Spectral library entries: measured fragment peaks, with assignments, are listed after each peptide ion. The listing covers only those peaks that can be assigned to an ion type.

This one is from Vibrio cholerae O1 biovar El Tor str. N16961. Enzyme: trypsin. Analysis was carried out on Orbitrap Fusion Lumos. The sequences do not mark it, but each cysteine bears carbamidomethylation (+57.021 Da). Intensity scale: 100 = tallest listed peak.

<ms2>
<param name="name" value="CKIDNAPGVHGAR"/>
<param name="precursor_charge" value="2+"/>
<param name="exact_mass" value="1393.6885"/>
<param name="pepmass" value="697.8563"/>
<moz>110.071 133.043 175.118 271.121 272.107 289.132 303.180 402.219 440.236 544.774 689.347 693.378 764.414 878.460 993.488 1106.574 1220.579</moz>
<abundance>12.4 10.8 39.1 32.2 26.4 36.7 14.9 32.4 27.8 13.9 43.4 100.0 26.8 42.9 74.0 72.6 16.6</abundance>
<annotation>"immonium H" "a1" "y1" "b2-18" "b2-17" "b2" "y3" "b3" "y4" "y11-18^2+" "prec-17^2+" "y7" "y8" "y9" "y10" "y11" "b12"</annotation>
</ms2>
Confidence: 0.90

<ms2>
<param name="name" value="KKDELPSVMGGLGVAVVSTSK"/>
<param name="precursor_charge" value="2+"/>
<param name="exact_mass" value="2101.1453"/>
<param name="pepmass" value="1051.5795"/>
<moz>129.103 147.113 216.135 234.145 244.129 245.077 257.197 266.150 284.161 327.203 335.194 358.162 372.225 422.225 483.252 486.256 501.266 521.294 596.339 614.351 620.363 656.852 691.400 706.386 741.903 791.444 847.489 897.502 1017.593 1028.549 1043.076 1074.616 1205.656 1255.680 1411.767 1470.803 1482.800 1488.813 1581.872</moz>
<abundance>43.2 11.8 9.2 29.7 9.5 15.6 30.8 9.8 12.4 7.7 22.5 11.0 11.6 66.3 9.5 16.7 20.8 43.8 17.6 100.0 19.2 9.5 31.7 8.5 17.0 7.7 29.9 22.6 11.5 14.5 7.6 33.1 34.1 9.4 8.8 8.3 10.3 92.0 10.8</abundance>
<annotation>"y1-18" "y1" "y2-18" "y2" "internal KD" "internal DE" "b2" "internal PSV-18" "internal PSV" "internal GLGV" "y3" "internal DEL" "b3" "y4" "b4-18" "internal KDEL" "b4" "y5" "b5-18" "b5" "y6" "b13^2+" "y7" "b14^2+" "b15^2+" "b16^2+" "y9" "b8" "y11" "b9" "prec-17^2+" "y12" "y13" "b12" "b14" "y16-18" "b15" "y16" "b16"</annotation>
</ms2>
Confidence: 0.99

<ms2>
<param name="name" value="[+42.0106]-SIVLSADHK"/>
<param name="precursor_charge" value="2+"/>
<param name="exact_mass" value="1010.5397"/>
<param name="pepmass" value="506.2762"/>
<moz>102.055 110.072 129.103 130.086 147.113 225.124 243.134 284.172 342.202 557.264 652.340 670.351 769.422</moz>
<abundance>21.9 54.7 99.6 25.5 50.7 69.5 32.6 32.6 31.7 52.9 21.6 100.0 34.5</abundance>
<annotation>"a1" "immonium H" "y1-18" "y1-17" "y1" "b2-18" "b2" "y2" "b3" "y5" "y6-18" "y6" "y7"</annotation>
</ms2>
Confidence: 0.99

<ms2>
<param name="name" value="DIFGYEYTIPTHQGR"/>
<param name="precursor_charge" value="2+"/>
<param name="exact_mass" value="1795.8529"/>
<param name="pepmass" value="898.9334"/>
<moz>110.072 120.081 136.076 175.119 193.098 201.124 205.098 221.093 229.119 232.141 265.119 293.114 336.168 350.135 360.199 368.161 376.189 405.216 433.212 456.178 464.227 480.234 497.203 497.262 568.280 596.272 598.309 677.352 678.336 695.360 697.320 725.314 791.420 808.447 892.473 909.492 1054.547 1055.536 1072.557 1183.586 1201.599 1364.663 1421.686 1568.755</moz>
<abundance>1.7 16.1 13.4 2.7 4.5 30.6 3.6 3.9 15.7 5.0 3.3 7.2 1.4 4.8 6.8 5.1 4.6 2.0 12.2 1.5 2.7 2.2 4.1 4.3 4.6 3.8 3.9 3.6 10.0 100.0 1.7 3.2 1.5 17.9 1.5 30.1 1.7 2.5 34.1 4.0 26.3 7.2 14.4 3.8</abundance>
<annotation>"immonium H" "immonium F" "immonium Y" "y1" "internal GY-28" "a2" "internal FG" "internal GY" "b2" "y2" "internal YT" "internal YE" "internal PTH" "internal GYE" "y3" "internal FGY" "b3" "a4" "b4" "internal YEY" "internal PTHQ" "y4-17" "internal FGYE" "y4" "a5" "b5" "y5" "y6-18" "y6-17" "y6" "a6" "b6" "y7-17" "y7" "y8-17" "y8" "y9-18" "y9-17" "y9" "y10-18" "y10" "y11" "y12" "y13"</annotation>
</ms2>
Confidence: 0.99